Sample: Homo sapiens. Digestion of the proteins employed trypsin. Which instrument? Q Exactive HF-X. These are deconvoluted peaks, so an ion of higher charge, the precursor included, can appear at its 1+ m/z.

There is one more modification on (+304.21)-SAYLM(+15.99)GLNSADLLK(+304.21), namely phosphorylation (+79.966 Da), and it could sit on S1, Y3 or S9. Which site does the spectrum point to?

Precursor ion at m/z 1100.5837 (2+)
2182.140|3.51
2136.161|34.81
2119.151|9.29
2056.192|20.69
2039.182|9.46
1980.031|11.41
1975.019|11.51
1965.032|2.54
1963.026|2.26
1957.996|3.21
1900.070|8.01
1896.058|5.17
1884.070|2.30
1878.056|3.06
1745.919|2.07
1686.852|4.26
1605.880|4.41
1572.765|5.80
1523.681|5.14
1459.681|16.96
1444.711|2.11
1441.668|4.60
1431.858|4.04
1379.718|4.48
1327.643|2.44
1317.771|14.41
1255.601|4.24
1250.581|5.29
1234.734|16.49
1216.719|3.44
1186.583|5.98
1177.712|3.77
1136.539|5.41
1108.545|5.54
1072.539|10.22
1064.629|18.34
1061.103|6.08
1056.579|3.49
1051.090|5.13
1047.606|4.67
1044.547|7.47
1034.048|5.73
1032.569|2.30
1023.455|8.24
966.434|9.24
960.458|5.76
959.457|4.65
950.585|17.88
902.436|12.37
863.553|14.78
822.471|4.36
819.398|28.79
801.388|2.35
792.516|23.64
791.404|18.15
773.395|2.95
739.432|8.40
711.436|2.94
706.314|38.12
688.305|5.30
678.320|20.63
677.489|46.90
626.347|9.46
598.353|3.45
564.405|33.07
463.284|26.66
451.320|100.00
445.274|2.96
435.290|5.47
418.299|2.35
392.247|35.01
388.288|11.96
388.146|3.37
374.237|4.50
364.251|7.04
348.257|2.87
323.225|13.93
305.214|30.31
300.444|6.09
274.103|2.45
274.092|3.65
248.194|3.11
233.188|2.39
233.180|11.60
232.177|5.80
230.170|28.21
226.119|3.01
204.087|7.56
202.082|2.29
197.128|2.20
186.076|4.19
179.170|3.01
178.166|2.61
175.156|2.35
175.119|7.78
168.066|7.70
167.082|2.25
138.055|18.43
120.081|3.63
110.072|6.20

The site that agrees with b1 at 392.247 and b2 at 463.284 is Y3 and not S1. ion(s): b3 at 706.314, b4 at 819.398 and y7 at 1064.629 | fits: Y3 | does not fit: S9. The modification is located at Y3, i.e. (+304.21)-SAY(+79.97)LM(+15.99)GLNSADLLK(+304.21).

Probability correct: 99%
Explained peaks: 451.320 y1 +K(+304.21), 564.405 y2 +L, 677.489 y3 +L, 792.516 y4 +D, 863.553 y5 +A, 950.585 y6 +S, 1064.629 y7 +N, 1177.712 y8 +L, 1234.734 y9 +G, 392.247 b1 +(+304.21)-S, 463.284 b2 +A, 706.314 b3 +Y(+79.97), 819.398 b4 +L, 966.434 b5 +M(+15.99), 1023.455 b6 +G, 1136.539 b7 +L, 1250.581 b8 +N, 1523.681 b11 +SAD, 1047.606 y7-NH3, 1216.719 y9-H2O, 1317.771 y10-CH4SO, 445.274 b2-H2O, 688.305 b3-H2O, 801.388 b4-H2O, 902.436 b5-CH4SO, 959.457 b6-CH4SO, 1072.539 b7-CH4SO, 1186.583 b8-CH4SO, 1459.681 b11-CH4SO, 1572.765 b12-CH4SO, 364.251 a1, 435.290 a2, 678.320 a3, 791.404 a4, 1108.545 a7, 202.082 NS internal, 274.103 SAD internal, 388.146 NSAD internal, 305.214 intact tag